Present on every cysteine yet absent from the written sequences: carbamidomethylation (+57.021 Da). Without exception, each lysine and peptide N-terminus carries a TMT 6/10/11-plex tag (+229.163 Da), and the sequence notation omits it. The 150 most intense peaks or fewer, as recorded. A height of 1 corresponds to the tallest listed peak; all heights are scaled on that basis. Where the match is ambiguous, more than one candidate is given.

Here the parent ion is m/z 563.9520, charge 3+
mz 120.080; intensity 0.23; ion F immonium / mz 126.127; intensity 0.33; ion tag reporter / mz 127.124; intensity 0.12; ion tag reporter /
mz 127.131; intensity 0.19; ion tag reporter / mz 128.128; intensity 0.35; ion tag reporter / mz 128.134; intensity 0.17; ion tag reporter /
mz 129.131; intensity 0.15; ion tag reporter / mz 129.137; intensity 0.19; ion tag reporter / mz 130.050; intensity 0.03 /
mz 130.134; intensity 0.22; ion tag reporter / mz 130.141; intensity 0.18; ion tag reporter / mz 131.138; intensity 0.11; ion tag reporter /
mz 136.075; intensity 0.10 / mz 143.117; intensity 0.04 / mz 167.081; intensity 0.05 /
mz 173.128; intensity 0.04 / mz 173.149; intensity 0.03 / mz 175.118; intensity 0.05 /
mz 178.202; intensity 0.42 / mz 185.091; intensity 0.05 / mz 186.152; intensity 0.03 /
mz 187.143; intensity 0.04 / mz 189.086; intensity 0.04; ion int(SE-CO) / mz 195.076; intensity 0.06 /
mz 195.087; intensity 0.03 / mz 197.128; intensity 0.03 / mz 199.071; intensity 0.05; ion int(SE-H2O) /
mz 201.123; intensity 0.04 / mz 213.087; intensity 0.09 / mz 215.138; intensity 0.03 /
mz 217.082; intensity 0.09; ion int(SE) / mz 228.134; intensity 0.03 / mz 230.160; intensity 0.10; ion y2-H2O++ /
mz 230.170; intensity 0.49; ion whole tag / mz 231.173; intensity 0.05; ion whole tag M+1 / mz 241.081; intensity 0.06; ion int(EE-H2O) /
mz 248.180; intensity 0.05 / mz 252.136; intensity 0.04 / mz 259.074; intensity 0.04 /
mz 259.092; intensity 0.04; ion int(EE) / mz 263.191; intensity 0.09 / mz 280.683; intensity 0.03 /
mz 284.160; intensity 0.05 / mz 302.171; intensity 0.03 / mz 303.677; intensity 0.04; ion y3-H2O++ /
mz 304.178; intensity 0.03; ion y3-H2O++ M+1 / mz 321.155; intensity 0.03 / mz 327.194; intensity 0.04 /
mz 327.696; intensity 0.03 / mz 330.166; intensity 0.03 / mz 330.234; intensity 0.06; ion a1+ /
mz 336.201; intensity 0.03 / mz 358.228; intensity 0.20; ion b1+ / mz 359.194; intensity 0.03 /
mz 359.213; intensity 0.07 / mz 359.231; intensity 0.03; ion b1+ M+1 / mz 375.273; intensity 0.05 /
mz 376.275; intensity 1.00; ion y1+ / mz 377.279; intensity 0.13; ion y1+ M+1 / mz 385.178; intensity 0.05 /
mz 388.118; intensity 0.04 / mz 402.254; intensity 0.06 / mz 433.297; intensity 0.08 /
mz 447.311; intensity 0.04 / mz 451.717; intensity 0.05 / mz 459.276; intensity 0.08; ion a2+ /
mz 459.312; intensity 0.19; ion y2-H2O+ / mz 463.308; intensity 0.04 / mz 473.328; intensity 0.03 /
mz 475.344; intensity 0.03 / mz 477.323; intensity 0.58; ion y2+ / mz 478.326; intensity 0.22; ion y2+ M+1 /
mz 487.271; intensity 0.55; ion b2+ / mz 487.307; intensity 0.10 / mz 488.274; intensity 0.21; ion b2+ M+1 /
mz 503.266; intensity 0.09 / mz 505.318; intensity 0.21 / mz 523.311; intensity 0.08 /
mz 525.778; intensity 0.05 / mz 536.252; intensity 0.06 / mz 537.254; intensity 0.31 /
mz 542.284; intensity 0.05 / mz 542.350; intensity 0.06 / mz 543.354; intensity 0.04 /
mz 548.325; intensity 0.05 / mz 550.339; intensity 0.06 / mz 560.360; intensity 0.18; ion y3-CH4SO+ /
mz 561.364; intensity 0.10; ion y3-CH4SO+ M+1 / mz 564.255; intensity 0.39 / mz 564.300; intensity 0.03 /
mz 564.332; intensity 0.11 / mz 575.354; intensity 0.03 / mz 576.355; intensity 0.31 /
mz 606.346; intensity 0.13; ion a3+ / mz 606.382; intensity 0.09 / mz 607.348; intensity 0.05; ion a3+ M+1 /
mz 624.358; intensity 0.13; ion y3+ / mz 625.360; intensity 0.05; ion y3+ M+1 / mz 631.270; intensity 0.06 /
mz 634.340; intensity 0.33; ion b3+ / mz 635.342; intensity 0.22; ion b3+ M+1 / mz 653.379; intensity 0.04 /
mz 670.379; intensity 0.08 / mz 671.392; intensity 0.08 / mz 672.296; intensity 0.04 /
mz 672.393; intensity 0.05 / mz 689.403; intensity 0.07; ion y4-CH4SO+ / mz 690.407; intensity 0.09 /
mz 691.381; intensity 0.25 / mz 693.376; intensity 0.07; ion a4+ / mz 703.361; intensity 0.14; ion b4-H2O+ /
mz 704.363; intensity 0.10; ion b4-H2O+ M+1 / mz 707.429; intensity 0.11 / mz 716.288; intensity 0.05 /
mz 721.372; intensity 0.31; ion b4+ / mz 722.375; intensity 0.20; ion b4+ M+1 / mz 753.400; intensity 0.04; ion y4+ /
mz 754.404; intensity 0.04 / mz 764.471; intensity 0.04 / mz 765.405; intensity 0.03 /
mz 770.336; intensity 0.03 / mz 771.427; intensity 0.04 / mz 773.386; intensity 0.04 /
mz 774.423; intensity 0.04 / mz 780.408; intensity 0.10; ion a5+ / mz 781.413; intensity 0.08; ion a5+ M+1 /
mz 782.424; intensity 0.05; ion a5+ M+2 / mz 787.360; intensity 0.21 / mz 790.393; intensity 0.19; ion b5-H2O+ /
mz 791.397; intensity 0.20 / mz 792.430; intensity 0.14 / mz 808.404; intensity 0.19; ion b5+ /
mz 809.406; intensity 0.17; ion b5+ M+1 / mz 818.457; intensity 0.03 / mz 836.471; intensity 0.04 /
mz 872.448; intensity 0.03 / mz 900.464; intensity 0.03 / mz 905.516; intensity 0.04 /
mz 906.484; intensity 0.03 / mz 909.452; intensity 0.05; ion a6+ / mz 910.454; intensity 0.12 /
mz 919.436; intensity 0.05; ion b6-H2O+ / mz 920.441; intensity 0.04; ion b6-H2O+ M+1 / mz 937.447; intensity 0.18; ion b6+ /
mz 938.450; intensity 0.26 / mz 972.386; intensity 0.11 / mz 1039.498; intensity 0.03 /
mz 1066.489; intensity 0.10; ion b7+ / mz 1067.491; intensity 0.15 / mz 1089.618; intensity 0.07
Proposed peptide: QEFSSEEM(+15.99)TK [0.99]
Modifications: oxidation on M8 | Molecular formula: C66[13C]8H118N14[15N]2O26S | Calculated mass: 1688.8333 Da | Backbone bonds with an ion: 9 of 9 | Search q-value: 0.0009 | Neutral mass: 1688.834 Da | Residues whose order the peaks leave open: none

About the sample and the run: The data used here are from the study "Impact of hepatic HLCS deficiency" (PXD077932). Sample species: Mus musculus. Peptides were produced with trypsin as the protease. Spectra from Orbitrap Fusion Lumos, fragmentation method HCD.